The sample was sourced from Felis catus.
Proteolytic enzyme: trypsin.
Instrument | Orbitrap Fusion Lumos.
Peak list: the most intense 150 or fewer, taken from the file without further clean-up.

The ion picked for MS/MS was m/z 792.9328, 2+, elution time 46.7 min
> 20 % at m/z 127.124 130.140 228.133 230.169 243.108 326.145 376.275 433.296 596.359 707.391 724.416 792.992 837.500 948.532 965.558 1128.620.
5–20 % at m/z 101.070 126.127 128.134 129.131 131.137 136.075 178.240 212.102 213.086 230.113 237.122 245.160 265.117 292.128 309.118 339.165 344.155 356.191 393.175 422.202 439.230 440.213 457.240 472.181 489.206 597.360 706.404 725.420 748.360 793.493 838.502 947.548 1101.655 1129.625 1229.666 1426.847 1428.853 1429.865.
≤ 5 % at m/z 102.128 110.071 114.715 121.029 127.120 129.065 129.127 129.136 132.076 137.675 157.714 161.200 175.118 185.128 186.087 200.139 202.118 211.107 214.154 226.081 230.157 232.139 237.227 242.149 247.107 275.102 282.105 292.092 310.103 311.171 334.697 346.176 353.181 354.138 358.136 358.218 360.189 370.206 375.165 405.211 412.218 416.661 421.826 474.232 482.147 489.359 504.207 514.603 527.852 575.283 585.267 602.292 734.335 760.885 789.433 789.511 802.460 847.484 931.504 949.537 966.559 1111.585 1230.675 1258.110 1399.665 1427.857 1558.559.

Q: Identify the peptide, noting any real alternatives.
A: INQTYQLQYGK[+229.1629] [0.99]

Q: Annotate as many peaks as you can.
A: 101.070 Imm-Q, 126.127 reporter ion, 127.120 reporter ion, 127.124 reporter ion, 128.134 reporter ion, 129.127 reporter ion, 129.131 reporter ion, 129.136 reporter ion, 130.140 reporter ion, 131.137 reporter ion, 136.075 Imm-Y, 200.139 a2, 202.118 internal QT-28, 211.107 b2-17, 212.102 internal QT-18, 214.154 internal QL-28, 228.133 b2, 230.113 internal QT, 230.169 cleaved tag, 237.122 internal TY-28, 242.149 internal QL, 243.108 internal NQ, 247.107 internal TY-18, 265.117 internal TY, 292.128 internal YQ, 326.145 internal NQT-18, 339.165 b3-17, 344.155 internal NQT, 356.191 b3, 370.206 internal QLQ, 375.165 internal QTY-18, 376.275 y1, 393.175 internal QTY, 405.211 internal YQL, 433.296 y2, 439.230 b4-18, 440.213 b4-17, 457.240 b4, 596.359 y3, 597.360 y3 iso1, 602.292 b5-18, 706.404 y4-18, 707.391 y4-17, 724.416 y4, 725.420 y4 iso1, 748.360 b6, 837.500 y5, 838.502 y5 iso1, 948.532 y6-17, 949.537 y6-17 iso1, 965.558 y6, 966.559 y6 iso1, 1111.585 y7-17, 1128.620 y7, 1129.625 y7 iso1, 1229.666 y8, 1230.675 y8 iso1